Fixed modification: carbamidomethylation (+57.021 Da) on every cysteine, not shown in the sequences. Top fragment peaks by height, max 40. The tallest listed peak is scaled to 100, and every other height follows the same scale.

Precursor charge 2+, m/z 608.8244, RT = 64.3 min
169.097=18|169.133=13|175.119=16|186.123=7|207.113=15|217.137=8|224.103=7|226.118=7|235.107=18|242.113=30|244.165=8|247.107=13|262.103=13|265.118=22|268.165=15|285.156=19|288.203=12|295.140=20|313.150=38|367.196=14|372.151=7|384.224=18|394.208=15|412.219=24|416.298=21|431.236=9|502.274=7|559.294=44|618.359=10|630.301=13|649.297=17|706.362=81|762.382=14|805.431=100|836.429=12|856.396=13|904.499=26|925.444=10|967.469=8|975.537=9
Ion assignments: [(805.431, "y9"), (706.362, "y8"), (559.294, "y7"), (313.150, "b4"), (242.113, "b3"), (904.499, "y10"), (412.219, "b5"), (295.140, "b4-H2O"), (285.156, "a4"), (169.097, "int PA"), (384.224, "a5"), (175.119, "y1"), (394.208, "b5-H2O"), (268.165, "int PAV"), (431.236, "y5"), (975.537, "y11"), (502.274, "y6"), (226.118, "int GPA"), (224.103, "b3-H2O")]
Ranking:
1. SGPAVVFGAGGAAR, 99%
Modifications: none | Mass error: -1.5 ppm | Share of listed intensity explained: 65% | Cleavages seen: 8 of 13 | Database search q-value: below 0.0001 | Protein: Shikimate dehydrogenase (NADP(+)) (aroE, Q5LLN1) | Location: 126-139 | Protein's organism: Ruegeria pomeroyi | Measured neutral mass: 1215.634 Da

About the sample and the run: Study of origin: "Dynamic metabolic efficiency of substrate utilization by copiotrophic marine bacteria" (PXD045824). The study's record names Alteromonas macleodii and Ruegeria pomeroyi DSS-3. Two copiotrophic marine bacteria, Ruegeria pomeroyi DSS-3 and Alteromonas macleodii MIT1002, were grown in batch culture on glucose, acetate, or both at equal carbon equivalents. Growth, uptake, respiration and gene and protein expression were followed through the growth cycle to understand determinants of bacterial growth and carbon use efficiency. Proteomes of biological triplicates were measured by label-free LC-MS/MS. Protease for the digest: trypsin. Note that the instrument was Orbitrap Fusion.